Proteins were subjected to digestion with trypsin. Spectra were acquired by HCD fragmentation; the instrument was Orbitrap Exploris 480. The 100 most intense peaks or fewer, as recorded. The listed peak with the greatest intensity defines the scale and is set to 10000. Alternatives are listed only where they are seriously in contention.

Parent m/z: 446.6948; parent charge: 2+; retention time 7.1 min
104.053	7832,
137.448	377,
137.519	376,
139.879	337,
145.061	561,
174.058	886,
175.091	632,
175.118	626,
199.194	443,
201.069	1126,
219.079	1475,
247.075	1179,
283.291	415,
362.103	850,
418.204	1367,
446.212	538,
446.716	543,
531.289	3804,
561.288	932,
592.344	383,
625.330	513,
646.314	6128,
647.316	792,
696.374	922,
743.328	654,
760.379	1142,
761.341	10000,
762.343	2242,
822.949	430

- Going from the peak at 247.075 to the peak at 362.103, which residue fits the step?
  The gap amounts to 115.028; the matching residue is aspartate (D) at residue mass 115.027.

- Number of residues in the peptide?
  7 residues in total.

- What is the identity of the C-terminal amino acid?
  R, arginine.

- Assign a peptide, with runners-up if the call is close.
  MDDLNER
Confidence: secure, 99%
Other possibilities: n/a

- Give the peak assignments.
  m/z 104.05: imm. M
m/z 175.12: y1
m/z 219.08: a2
m/z 247.08: b2
m/z 362.10: b3
m/z 418.20: y3
m/z 531.29: y4
m/z 646.31: y5
m/z 647.32: y5 M+1
m/z 743.33: y6-H2O
m/z 761.34: y6
m/z 762.34: y6 M+1

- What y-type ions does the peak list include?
  y1, y3, y4, y5 and y6.

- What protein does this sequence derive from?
  UDP-N-acetylenolpyruvoylglucosamine reductase (murB, A0A4P9C768), residues 206 to 212.

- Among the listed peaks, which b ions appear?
  b2 and b3.